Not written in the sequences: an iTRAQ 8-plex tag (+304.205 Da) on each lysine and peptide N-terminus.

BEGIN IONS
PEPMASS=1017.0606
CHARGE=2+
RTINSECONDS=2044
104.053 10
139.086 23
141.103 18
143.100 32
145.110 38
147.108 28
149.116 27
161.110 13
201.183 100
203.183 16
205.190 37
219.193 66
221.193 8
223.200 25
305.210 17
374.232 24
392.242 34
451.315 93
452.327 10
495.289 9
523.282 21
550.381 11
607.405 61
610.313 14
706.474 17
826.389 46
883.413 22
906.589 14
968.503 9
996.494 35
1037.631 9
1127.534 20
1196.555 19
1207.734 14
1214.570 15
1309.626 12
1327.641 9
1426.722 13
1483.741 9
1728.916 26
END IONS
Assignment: SMSTDGLMSLVGVK [0.99]
Formula: C73[13C]14H153N21[15N]2O27S2; Intensity explained: 52%; Cleavages seen: 12 of 13; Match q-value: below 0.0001; Observed mass: 2032.107 Da; Order not fixed by the main ion series: T4-D5
Annotated peaks: 104.053 (Imm-M) | 305.210 (tag ion) | 392.242 (b1) | 451.315 (y1) | 495.289 (a2) | 523.282 (b2) | 550.381 (y2) | 607.405 (y3) | 610.313 (b3) | 706.474 (y4) | 826.389 (b5) | 883.413 (b6) | 906.589 (y6) | 968.503 (a7) | 996.494 (b7) | 1037.631 (y7) | 1127.534 (b8) | 1196.555 (b9-H2O) | 1207.734 (y9) | 1214.570 (b9) | 1309.626 (b10-H2O) | 1327.641 (b10) | 1426.722 (b11) | 1483.741 (b12)

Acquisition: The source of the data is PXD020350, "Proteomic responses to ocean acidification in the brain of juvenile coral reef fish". The sample derives from Acanthochromis polyacanthus. Recorded for this sample: material: whole brain; time: juvenile, 5 weeks old; extract: protein, tryptic peptides, SCX fractionated; mixed channels: control and elevated CO2 (short-term, long-term, inter-generational) for sensitive and tolerant parental phenotypes. Digested with trypsin. Instrument | Q Exactive HF.